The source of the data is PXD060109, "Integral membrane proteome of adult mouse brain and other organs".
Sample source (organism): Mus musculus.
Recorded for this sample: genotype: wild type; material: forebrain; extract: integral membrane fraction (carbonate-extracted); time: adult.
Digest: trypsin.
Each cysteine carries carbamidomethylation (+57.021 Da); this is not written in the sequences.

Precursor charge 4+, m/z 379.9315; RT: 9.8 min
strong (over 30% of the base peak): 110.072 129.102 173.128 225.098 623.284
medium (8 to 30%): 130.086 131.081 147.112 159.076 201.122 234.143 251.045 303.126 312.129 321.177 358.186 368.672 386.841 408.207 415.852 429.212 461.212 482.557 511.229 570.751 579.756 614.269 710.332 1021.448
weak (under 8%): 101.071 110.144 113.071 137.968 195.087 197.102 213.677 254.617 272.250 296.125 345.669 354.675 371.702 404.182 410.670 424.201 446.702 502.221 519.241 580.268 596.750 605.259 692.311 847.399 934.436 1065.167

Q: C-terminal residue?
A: Lysine, symbol K.

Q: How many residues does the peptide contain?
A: Residue count: 15.

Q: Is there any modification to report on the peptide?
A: The answer is no.

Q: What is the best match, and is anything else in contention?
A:
1) ASLSHSSHSSQSSSK (prob. 99%)

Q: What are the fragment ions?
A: 173.128 int SL-CO; 129.102 y1-H2O; 225.098 int SH; 623.284 y12^2; 110.072 H immonium; 131.081 a2; 710.332 y7; 130.086 y1-NH3; 201.122 int SL; 147.112 y1; 408.207 y4; 1021.448 y10; 321.177 y3; 511.229 y10^2; 386.841 y11^3; 234.143 y2; 614.269 y12-H2O^2; 482.557 y14^3; 570.751 y11-H2O^2; 579.756 y11^2; 312.129 int SHS; 415.852 y12^3; 159.076 b2; 303.126 int SSQ; 519.241 y5-NH3; 424.201 y8^2; 934.436 y9; 502.221 y10-H2O^2; 101.071 Q immonium; 692.311 y7-H2O; 847.399 y8; 197.102 int SH-CO

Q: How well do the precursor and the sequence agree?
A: Error +3.6 ppm vs. calculated m/z 379.9301.

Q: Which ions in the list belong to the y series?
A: y1, y2, y3, y4, y7, y8, y9, y10, y11, y12 and y14.

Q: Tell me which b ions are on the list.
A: b2.

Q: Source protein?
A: Calcium-activated potassium channel subunit alpha-1 (Kcnma1, Q08460), residues 1160 to 1174.